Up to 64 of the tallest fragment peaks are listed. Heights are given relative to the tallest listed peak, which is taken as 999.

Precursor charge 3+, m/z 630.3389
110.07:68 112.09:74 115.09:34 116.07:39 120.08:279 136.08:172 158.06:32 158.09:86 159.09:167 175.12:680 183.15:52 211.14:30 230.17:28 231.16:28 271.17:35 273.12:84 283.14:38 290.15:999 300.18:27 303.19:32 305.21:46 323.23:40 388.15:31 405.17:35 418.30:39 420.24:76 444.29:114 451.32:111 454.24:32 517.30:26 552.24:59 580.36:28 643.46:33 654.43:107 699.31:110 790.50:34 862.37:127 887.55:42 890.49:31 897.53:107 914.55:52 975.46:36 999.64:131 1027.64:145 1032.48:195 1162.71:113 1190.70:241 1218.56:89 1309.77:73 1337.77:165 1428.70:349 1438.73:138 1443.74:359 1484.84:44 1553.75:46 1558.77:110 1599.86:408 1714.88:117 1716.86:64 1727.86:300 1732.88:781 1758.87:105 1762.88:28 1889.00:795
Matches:
- [TMTpro]-RPLWGLYFFDDR	firm, 99%
Molecular formula: C85[13C]7H130N20[15N]2O21
Precursor mass error: -0.4 ppm
Protein's organism: Python bivittatus
Residues whose order the peaks leave open: P2-L3
Ions assigned:
290.15  y2
1889.00  precursor
175.12  y1
1599.86  b10
1428.70  y11
120.08  imm(F)
1190.70  b7
1032.48  y8
136.08  imm(Y)
159.09  imm(W)
1337.77  b8
1027.64  b6
999.64  a6
862.37  y6
1714.88  b11
1162.71  a7
699.31  y5
897.53  b5-NH3
654.43  b3-NH3
1218.56  y9
158.09  y1-NH3
273.12  y2-NH3
112.09  imm(R-NH3)
1309.77  a8
552.24  y4
914.55  b5
183.15  internal-PL-CO
305.21  tag ion
1484.84  b9
975.46  y7
405.17  y3
271.17  b2-NH3²⁺
643.46  a3
454.24  internal-PLWG
388.15  y3-NH3
211.14  internal-PL
231.16  b1²⁺

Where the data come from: The sample was prepared from Python bivittatus. Sample conditions: material: heart ventricle tissue; mixed: pooled feeding timepoints (TMT multiplex). Protein cleavage by trypsin. Data were collected on Q Exactive HF-X. Note that fragments of known charge are reported as if singly charged.